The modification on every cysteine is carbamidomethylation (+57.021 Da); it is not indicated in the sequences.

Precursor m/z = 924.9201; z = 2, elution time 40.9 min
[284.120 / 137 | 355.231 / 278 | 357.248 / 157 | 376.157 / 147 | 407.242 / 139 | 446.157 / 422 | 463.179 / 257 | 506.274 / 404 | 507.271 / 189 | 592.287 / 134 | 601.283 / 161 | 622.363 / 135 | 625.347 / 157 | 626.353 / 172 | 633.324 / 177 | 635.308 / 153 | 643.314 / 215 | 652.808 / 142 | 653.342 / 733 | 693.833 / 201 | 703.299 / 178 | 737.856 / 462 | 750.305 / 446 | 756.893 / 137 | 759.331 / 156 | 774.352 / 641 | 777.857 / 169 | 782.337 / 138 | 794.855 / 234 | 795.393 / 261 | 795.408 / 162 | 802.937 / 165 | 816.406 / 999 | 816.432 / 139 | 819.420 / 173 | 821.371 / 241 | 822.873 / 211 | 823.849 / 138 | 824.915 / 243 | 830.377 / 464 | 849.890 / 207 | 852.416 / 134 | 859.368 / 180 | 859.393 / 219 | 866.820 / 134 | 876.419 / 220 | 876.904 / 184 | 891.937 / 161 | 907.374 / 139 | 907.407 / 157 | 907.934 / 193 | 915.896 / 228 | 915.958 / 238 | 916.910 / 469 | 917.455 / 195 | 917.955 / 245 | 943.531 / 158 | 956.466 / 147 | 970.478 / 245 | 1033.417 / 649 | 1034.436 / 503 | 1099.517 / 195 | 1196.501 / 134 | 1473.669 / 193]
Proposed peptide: SPAHLFYPGETWSDAGN
How sure: 0.99
Modifications: none; Calculated monoisotopic mass: 1847.8115 Da; Bond coverage: 9 of 16; Protein: Mucin-5AC (MUC5AC, P98088); Protein's organism: Homo sapiens; Neutral mass: 1847.826 Da; Order not shown by the fragments: S1-L5, P8-G9, T11-W12, G16-N17
Matched peaks:
[284.120 / 137 [?] | 355.231 / 278 [?] | 357.248 / 157 [?] | 376.157 / 147 [?] | 407.242 / 139 [?] | 446.157 / 422 [y5-NH3] | 463.179 / 257 [y5] | 506.274 / 404 [b5] | 507.271 / 189 [?] | 592.287 / 134 [?] | 601.283 / 161 [?] | 622.363 / 135 [?] | 625.347 / 157 [a6] | 626.353 / 172 [?] | 633.324 / 177 [?] | 635.308 / 153 [?] | 643.314 / 215 [?] | 652.808 / 142 [?] | 653.342 / 733 [b6] | 693.833 / 201 [b12++] | 703.299 / 178 [?] | 737.856 / 462 [?] | 750.305 / 446 [y7] | 756.893 / 137 [?] | 759.331 / 156 [?] | 774.352 / 641 [?] | 777.857 / 169 [?] | 782.337 / 138 [?] | 794.855 / 234 [b14++] | 795.393 / 261 [?] | 795.408 / 162 [?] | 802.937 / 165 [?] | 816.406 / 999 [b7] | 816.432 / 139 [?] | 819.420 / 173 [?] | 821.371 / 241 [b15-H2O++] | 822.873 / 211 [?] | 823.849 / 138 [?] | 824.915 / 243 [?] | 830.377 / 464 [b15++] | 849.890 / 207 [b16-H2O++] | 852.416 / 134 [?] | 859.368 / 180 [?] | 859.393 / 219 [?] | 866.820 / 134 [?] | 876.419 / 220 [?] | 876.904 / 184 [?] | 891.937 / 161 [?] | 907.374 / 139 [?] | 907.407 / 157 [?] | 907.934 / 193 [?] | 915.896 / 228 [p-H2O++] | 915.958 / 238 [?] | 916.910 / 469 [?] | 917.455 / 195 [?] | 917.955 / 245 [?] | 943.531 / 158 [?] | 956.466 / 147 [?] | 970.478 / 245 [b9] | 1033.417 / 649 [y10] | 1034.436 / 503 [?] | 1099.517 / 195 [b10] | 1196.501 / 134 [y11] | 1473.669 / 193 [b13]]

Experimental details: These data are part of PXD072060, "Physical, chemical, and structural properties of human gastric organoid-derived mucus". Species listed for the study: Homo sapiens and Sus scrofa domesticus. Enzyme: trypsin. The instrument in this experiment was Bruker Daltonics timsTOF series.